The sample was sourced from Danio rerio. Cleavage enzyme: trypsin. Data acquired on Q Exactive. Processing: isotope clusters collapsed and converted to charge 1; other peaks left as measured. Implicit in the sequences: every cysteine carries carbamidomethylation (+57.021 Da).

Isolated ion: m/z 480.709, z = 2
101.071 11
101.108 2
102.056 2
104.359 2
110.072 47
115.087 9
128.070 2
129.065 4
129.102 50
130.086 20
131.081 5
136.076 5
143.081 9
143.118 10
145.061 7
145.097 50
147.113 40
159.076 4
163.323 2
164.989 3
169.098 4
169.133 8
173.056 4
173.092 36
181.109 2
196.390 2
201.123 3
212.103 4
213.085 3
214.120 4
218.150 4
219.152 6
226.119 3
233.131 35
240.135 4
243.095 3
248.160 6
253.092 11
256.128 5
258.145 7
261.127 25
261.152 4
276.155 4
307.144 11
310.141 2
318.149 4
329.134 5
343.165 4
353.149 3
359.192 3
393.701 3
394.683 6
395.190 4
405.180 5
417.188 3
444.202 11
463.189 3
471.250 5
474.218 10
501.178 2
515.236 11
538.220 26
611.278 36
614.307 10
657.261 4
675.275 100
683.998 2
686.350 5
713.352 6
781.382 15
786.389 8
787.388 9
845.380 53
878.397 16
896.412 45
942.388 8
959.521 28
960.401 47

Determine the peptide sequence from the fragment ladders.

Precursor neutral mass is 959.403 Da (m/z 480.709, charge state 2+).

y fragments, read from the C-terminus, starting with one water and one proton (19.018):
y1 147.113: +128.095 = K
y2 276.155: +129.042 = E
y 675.275: +399.120 = unidentified residues
y 845.380: +170.105 = a gap, perhaps A + V, or G + L/I
From the final y ion to the full peptide (MH+): 115.03 = D

Stepping through the b ions from the N-terminus, beginning from a proton (1.007):
b2 173.056: +172.049 = a gap, perhaps D + G
b 538.220: +365.164 = unidentified residues
What is left from the last b ion to MH+ less water: 404.18 = unidentified residues

From b 173.056, y 845.380 and the neutral mass: 57.02 = G
From b 173.056, y 675.275 and the neutral mass: 113.09 = L/I
From b 538.220, y 675.275 and the neutral mass: 252.08 = a gap, perhaps D + H
From b 538.220, y 276.155 and the neutral mass: 147.04 = M(+15.99)

Sequence with mass gaps: DGL[252.08 Da]M[+15.9949]EK. Read L as L or I.

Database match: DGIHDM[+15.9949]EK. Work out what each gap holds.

252.08: HD, 252.086 by calculation
The peptide's calculated mass is 959.402 Da.

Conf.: high
Ion assignments:
- 101.108: imm K
- 102.056: imm E
- 110.072: imm H
- 129.102: y1-H2O+
- 130.086: y1-NH3+
- 145.061: a2+
- 147.113: y1+
- 173.056: b2+
- 212.103: b4++
- 258.145: a3+
- 276.155: y2+
- 329.134: y5-H2O++
- 359.192: y3-CH4SO+
- 394.683: y6++
- 405.180: y3-H2O+
- 474.218: y4-CH4SO+
- 538.220: b5+
- 611.278: y5-CH4SO+
- 657.261: y5-H2O+
- 675.275: y5+
- 781.382: y7-CH4SO+
- 845.380: y7+
- 960.401: precursor+